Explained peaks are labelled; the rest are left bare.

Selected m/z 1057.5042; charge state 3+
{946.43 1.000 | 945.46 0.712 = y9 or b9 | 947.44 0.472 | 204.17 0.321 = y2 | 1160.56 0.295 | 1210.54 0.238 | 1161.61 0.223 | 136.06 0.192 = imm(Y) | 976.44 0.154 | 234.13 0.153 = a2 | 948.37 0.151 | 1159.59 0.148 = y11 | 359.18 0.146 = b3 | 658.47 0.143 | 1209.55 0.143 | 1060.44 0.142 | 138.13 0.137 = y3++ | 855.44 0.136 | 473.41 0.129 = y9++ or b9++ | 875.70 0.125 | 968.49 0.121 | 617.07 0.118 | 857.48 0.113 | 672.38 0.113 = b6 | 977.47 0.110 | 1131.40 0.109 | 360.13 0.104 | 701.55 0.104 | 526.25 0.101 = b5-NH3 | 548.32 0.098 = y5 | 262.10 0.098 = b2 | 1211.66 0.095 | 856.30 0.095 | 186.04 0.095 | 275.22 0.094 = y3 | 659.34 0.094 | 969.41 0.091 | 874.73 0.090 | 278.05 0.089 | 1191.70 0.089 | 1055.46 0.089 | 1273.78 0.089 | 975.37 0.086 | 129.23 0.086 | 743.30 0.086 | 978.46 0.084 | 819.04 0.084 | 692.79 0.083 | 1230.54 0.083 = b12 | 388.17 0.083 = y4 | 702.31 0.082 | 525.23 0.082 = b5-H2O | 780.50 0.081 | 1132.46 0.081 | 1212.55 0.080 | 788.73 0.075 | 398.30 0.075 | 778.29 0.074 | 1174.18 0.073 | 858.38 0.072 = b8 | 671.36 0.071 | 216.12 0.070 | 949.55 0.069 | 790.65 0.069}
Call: NFPPSQ(deam)DASGDLYTTSSQLTLPATQC(cam)LAGK isolated at M+1
Estimated confidence: 0.50
Other possibilities: NFPPSQDASGDLYTTSSQ(deam)LTLPATQC(cam)LAGK isolated at M+1 (0.20); NFPPSQ(deam)DASGDLYTTSSQLTLPATQ(deam)C(cam)LAGK (0.10)
From protein: Immunoglobulin heavy constant alpha 1 (IGHA1, P01876)
Location: 52-81

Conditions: Origin (species): Homo sapiens. The study asks whether pregnancy-related proteins in cerebrospinal fluid are associated with preeclampsia. CSF collected at spinal anesthesia from preeclamptic women, normotensive pregnant women and non-pregnant women was compared by label-free proteomics. Recorded for this sample: material: cerebrospinal fluid; clinical group: non-pregnant. Peptides were generated by digestion with trypsin. Instrument and fragmentation method: Orbitrap Fusion Lumos, HCD. MS2 resolution: low (0.5 m/z tolerance).